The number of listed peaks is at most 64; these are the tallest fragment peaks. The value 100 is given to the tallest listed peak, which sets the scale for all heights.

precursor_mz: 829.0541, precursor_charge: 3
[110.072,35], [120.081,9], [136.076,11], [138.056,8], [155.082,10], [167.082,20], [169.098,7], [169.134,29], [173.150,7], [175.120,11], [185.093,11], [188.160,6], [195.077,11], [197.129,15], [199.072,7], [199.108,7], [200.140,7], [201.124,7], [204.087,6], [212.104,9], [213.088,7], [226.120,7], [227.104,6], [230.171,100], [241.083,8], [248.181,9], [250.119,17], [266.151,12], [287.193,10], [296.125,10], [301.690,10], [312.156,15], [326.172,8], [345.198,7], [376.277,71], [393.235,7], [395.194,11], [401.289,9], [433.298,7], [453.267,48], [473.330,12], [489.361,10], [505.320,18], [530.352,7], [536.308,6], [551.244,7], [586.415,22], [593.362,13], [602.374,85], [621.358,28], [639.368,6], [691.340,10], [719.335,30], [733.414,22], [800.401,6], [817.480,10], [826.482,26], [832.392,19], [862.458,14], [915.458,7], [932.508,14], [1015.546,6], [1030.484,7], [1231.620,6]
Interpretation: (tmt)-GPS(ph)PAPVDTES(ph)PVEMPEK(tmt)
Reliability: 0.90
Next best: (tmt)-GPS(ph)PAPVDT(ph)ESPVEMPEK(tmt) - 0.05
Localization is not certain.
Chemical formula: C96[13C]8H169N21[15N]2O40P2S
Monoisotopic mass: 2484.1302 Da
Share of listed intensity explained: 52%
Backbone bonds with an ion: 10 of 17
Neutral mass: 2484.140 Da
Marked peaks (best match):
[110.072,35] [none], [120.081,9] [none], [136.076,11] [none], [138.056,8] [none], [155.082,10] [none], [167.082,20] [none], [169.098,7] [none], [169.134,29] [none], [173.150,7] [none], [175.120,11] [none], [185.093,11] [none], [188.160,6] [none], [195.077,11] [none], [197.129,15] [none], [199.072,7] [none], [199.108,7] [none], [200.140,7] [none], [201.124,7] [none], [204.087,6] [none], [212.104,9] [none], [213.088,7] [none], [226.120,7] [none], [227.104,6] [none], [230.171,100] [tag ion], [241.083,8] [none], [248.181,9] [none], [250.119,17] [none], [266.151,12] [internal PAP], [287.193,10] [b1], [296.125,10] [none], [301.690,10] [y3^2], [312.156,15] [internal PVD], [326.172,8] [internal PVE], [345.198,7] [none], [376.277,71] [y1], [393.235,7] [none], [395.194,11] [none], [401.289,9] [none], [433.298,7] [none], [453.267,48] [b3-H3PO4], [473.330,12] [none], [489.361,10] [none], [505.320,18] [y2], [530.352,7] [none], [536.308,6] [none], [551.244,7] [b3], [586.415,22] [none], [593.362,13] [none], [602.374,85] [y3], [621.358,28] [b5-H3PO4], [639.368,6] [none], [691.340,10] [a5], [719.335,30] [b5], [733.414,22] [y4], [800.401,6] [none], [817.480,10] [b7-H3PO4], [826.482,26] [none], [832.392,19] [none], [862.458,14] [y5], [915.458,7] [b7], [932.508,14] [b8-H3PO4], [1015.546,6] [none], [1030.484,7] [b8], [1231.620,6] [none]

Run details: Organism of origin: Mus musculus. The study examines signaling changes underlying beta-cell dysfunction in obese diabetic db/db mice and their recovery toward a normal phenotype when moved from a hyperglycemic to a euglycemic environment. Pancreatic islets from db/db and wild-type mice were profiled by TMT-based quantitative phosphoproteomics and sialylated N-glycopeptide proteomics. Islet proteins digested, TMT labeled, sequential TiO2 enrichment of phosphopeptides and formerly sialylated N-linked glycopeptides; LC-MS/MS on Orbitrap Fusion Lumos and Q Exactive HF. Sample details: strain: C57BL/6J; material: pancreatic islets.